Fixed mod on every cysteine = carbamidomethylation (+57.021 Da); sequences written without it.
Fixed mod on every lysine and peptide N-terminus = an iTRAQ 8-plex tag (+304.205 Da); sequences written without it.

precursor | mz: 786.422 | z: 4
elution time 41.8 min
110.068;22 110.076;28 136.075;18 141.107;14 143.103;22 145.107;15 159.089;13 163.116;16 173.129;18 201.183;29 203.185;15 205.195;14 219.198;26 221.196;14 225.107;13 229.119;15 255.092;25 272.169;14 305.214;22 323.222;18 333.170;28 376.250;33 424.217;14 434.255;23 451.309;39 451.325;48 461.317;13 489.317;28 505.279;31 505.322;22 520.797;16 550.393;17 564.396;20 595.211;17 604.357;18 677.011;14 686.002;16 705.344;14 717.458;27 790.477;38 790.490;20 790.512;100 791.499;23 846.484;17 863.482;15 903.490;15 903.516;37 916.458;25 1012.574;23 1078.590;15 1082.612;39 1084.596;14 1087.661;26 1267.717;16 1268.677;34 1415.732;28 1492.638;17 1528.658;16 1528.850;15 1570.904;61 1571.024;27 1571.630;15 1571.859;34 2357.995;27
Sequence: EAVLEGHIDFLTSDHSPTVPELK [very high]
Mods: only the fixed ones | Calculated monoisotopic mass: 3141.6808 Da | Share of listed intensity explained: 28%
Peak labels:
- 451.325: y1
- 564.396: y2
- 790.490: y4
- 1087.661: y7
- 505.279: y11+++
- 434.255: b1
- 604.357: b3
- 717.458: b4
- 846.484: b5
- 903.516: b6
- 520.797: b7++
- 1268.677: b9
- 1415.732: b10
- 1528.850: b11
- 916.458: b14++
- 686.002: b16+++
- 305.214: whole tag

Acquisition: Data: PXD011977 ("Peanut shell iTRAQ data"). The biological source of the sample is Arachis hypogaea. Digested with trypsin. Spectra were acquired on TripleTOF 5600.